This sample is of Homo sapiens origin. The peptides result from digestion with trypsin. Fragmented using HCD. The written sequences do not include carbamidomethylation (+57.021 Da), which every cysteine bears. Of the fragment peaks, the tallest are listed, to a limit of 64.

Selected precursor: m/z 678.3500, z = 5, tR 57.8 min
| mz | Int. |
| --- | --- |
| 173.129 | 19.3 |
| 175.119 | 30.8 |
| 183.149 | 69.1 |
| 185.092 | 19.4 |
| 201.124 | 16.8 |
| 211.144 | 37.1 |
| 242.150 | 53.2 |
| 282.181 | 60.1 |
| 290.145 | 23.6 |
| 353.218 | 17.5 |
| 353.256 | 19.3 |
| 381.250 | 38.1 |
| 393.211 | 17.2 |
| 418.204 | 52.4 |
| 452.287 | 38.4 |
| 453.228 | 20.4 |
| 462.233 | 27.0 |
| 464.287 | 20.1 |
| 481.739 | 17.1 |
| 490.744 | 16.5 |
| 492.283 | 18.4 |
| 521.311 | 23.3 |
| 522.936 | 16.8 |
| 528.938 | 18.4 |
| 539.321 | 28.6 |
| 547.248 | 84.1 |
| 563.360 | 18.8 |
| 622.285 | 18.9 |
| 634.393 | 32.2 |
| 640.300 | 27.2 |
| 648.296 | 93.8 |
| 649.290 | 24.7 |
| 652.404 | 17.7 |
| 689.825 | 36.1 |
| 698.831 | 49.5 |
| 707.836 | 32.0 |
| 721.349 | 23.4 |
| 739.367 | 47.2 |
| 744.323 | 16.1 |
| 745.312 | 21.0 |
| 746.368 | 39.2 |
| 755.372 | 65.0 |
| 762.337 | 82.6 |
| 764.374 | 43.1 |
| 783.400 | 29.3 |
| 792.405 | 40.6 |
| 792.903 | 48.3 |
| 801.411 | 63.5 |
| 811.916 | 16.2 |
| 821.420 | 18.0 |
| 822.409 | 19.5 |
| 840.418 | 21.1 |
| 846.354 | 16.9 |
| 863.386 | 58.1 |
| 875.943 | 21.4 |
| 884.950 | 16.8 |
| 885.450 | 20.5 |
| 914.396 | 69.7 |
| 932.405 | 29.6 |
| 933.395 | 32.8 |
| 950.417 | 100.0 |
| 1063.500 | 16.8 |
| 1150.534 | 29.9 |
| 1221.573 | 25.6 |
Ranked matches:
  GSGHSLTVTTGMTTTLLQPIAVASLSTNTEQDR [probable, 90%]
Modified residues: none
Molecular formula: C141H239N41O53S
Theoretical neutral mass: 3386.6988 Da
Precursor error: +4.4 ppm
Bond coverage: 15 of 32
Protein match: Protein FAM117B (FAM117B, Q6P1L5)
Protein positions: 531-563
Taxon: Homo sapiens
Order taken from the database: G1-T7, T10-Q18, P19-V22
Ion assignments: 173.129: SL-CO internal | 175.119: y1 | 183.149: PI-CO internal | 201.124: SL internal | 211.144: PI internal | 242.150: LQ internal | 282.181: PIA internal | 290.145: y2 | 381.250: PIAV internal | 418.204: y3 | 452.287: LLQP internal | 462.233: b10-H2O++ | 490.744: b11-H2O++ | 539.321: PIAVAS internal | 547.248: y4 | 640.300: b7 | 648.296: y5 | 707.836: b15-H2O++ | 739.367: b8 | 744.323: y6-H2O | 745.312: y6-NH3 | 762.337: y6 | 764.374: b16-H2O++ | 792.405: y15-H2O++ | 792.903: y15-NH3++ | 801.411: y15++ | 822.409: b9-H2O | 840.418: b9 | 846.354: y7-NH3 | 863.386: y7 | 884.950: b18-H2O++ | 885.450: b18-NH3++ | 932.405: y8-H2O | 933.395: y8-NH3 | 950.417: y8 | 1063.500: y9 | 1150.534: y10 | 1221.573: y11